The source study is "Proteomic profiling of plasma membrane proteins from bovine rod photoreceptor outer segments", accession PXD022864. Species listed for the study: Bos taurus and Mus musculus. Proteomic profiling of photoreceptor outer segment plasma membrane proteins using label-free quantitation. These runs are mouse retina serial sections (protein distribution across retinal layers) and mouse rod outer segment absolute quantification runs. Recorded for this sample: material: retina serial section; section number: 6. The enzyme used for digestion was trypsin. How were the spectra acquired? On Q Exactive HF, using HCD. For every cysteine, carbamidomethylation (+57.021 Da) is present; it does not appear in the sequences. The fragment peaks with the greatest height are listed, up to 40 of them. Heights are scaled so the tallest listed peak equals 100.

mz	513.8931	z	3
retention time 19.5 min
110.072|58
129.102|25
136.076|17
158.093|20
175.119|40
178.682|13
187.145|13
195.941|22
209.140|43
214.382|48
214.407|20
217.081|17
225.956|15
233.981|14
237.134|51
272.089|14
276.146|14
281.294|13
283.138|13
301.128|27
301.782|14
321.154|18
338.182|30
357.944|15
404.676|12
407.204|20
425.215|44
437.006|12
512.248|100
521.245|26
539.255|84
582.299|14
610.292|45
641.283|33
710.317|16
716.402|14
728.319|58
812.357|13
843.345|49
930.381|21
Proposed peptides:
1. HVTSNASDSESSYR (confidence 0.99)
Elemental formula: C61H94N20O27
Calculated monoisotopic mass: 1538.6597 Da
Bond coverage: 10 of 13
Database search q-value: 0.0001
Neutral mass: 1538.657 Da
Stretches of unproven order: H1-V2, S11-Y13
What each peak is: [(175.119, "y_1 +R"), (512.248, "y_4 +SSY"), (641.283, "y_5 +E"), (728.319, "y_6 +S"), (843.345, "y_7 +D"), (930.381, "y_8 +S"), (237.134, "b_2 +HV"), (338.182, "b_3 +T"), (425.215, "b_4 +S"), (539.255, "b_5 +N"), (610.292, "b_6 +A"), (812.357, "b_8 +SD"), (158.093, "y_1-NH3"), (710.317, "y_6-H2O"), (407.204, "b_4-H2O"), (521.245, "b_5-H2O"), (209.140, "a_2"), (582.299, "a_6"), (217.081, "internal-SE"), (110.072, "imm. H"), (136.076, "imm. Y")]